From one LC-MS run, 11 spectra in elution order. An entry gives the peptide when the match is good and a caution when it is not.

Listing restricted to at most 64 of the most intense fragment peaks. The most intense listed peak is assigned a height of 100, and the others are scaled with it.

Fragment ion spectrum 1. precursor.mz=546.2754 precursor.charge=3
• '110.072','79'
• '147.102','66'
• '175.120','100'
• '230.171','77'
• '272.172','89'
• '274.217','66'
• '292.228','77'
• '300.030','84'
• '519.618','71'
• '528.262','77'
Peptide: no confident match

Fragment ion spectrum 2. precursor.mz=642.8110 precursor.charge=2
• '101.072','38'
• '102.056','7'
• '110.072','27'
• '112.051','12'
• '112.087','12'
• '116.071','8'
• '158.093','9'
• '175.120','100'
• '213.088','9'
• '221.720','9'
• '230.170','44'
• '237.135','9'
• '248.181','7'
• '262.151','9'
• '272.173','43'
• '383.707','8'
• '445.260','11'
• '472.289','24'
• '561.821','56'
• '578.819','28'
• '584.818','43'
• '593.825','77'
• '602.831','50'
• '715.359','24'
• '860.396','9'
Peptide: unidentified

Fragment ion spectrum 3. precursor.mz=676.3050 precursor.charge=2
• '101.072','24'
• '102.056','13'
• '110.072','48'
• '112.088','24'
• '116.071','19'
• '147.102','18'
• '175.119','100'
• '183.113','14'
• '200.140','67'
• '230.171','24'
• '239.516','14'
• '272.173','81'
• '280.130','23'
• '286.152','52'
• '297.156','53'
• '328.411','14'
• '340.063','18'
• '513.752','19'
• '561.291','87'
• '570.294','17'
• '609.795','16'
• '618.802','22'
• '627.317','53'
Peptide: unidentified

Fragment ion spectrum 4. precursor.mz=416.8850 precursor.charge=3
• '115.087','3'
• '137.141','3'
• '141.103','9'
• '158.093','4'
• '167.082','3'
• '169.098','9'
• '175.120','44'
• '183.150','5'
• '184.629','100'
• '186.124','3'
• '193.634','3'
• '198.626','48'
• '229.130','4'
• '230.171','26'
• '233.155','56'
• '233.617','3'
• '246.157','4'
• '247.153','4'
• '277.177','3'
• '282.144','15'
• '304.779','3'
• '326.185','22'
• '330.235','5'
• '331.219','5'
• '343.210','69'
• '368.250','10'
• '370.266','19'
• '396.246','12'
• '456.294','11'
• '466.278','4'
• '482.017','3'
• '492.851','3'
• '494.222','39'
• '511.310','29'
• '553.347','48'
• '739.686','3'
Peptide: not identified

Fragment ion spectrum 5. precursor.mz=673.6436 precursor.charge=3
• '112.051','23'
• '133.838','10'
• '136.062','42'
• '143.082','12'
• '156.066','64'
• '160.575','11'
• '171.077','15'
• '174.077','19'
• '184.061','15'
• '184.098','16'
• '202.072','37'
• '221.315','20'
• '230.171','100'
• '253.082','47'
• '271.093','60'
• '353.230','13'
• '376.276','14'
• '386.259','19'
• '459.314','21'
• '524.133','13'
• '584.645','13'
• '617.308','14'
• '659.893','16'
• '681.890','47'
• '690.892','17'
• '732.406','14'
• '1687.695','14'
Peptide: no peptide assigned

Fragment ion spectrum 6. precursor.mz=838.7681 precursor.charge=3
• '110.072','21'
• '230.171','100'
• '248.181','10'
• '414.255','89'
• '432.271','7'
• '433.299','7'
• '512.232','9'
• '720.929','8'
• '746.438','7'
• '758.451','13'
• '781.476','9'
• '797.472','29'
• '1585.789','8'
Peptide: unidentified

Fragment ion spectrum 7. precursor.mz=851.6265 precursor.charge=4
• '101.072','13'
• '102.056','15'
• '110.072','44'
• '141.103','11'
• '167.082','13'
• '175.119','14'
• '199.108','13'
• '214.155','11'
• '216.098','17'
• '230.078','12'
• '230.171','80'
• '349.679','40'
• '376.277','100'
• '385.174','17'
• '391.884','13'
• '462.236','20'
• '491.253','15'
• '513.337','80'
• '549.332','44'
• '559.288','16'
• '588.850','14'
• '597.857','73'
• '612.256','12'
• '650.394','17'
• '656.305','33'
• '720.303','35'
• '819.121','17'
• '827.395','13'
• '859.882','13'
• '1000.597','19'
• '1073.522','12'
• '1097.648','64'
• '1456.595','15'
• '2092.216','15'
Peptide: not identified

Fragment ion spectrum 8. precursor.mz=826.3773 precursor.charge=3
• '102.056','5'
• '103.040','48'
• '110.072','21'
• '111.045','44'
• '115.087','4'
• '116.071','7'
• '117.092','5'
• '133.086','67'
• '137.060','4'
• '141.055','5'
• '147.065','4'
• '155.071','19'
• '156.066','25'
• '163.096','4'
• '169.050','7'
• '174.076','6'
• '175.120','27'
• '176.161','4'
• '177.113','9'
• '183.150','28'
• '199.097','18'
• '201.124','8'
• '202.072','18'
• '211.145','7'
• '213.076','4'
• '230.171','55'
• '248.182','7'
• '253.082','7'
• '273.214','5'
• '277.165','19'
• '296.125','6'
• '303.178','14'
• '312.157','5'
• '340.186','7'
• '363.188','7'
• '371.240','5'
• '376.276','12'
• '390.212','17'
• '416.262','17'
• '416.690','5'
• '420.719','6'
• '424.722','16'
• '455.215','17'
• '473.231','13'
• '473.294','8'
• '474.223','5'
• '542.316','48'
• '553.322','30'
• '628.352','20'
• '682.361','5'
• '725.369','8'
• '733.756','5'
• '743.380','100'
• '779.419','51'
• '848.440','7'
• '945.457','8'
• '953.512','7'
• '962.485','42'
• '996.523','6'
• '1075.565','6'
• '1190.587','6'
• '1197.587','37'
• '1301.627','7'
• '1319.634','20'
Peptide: none found

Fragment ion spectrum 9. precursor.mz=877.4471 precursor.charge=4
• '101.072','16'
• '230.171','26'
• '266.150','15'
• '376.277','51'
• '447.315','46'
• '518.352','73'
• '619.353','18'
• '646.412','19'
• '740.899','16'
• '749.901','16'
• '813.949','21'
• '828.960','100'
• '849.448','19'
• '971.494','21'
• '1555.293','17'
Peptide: none found

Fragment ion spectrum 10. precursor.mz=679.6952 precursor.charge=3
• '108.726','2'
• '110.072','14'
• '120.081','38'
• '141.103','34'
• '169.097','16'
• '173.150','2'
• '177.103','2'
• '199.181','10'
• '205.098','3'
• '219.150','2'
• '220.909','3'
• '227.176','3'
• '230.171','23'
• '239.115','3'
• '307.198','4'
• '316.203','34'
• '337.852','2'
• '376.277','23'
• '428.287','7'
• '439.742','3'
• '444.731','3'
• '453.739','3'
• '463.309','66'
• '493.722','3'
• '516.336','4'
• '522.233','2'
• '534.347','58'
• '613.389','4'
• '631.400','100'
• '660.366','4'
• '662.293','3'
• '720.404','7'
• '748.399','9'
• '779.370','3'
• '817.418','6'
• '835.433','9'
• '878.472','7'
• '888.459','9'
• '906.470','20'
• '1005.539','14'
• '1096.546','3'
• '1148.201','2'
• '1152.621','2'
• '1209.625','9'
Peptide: (+42.01)-YVPRSATAHIIVGS(+79.97)SK(+229.16) (30%) or another sequence or form (70%)
Peak annotations: 110.07: immonium H; 230.17: intact tag; 376.28: y(1); 444.73: b(8)++; 463.31: y(2); 779.37: b(14)-NH3++; 817.42: b(7); 888.46: b(8)

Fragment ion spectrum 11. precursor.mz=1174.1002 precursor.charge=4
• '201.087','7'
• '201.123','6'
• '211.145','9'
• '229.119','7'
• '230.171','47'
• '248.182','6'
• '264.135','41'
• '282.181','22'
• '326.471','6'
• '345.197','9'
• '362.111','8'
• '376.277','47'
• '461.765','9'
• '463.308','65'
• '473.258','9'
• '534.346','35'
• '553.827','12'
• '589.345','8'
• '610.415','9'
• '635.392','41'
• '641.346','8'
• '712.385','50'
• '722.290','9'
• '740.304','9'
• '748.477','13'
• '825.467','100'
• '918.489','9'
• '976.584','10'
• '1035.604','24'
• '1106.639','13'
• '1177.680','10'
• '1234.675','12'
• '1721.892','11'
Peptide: unknown

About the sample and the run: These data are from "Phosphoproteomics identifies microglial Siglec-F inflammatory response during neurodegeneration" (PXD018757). Sample source (organism): Mus musculus. Sample details: method: TMT labelled, phosphopeptide enrichment, LC-MS/MS. Peptides were generated by digestion with trypsin. The experiment used HCD for fragmentation.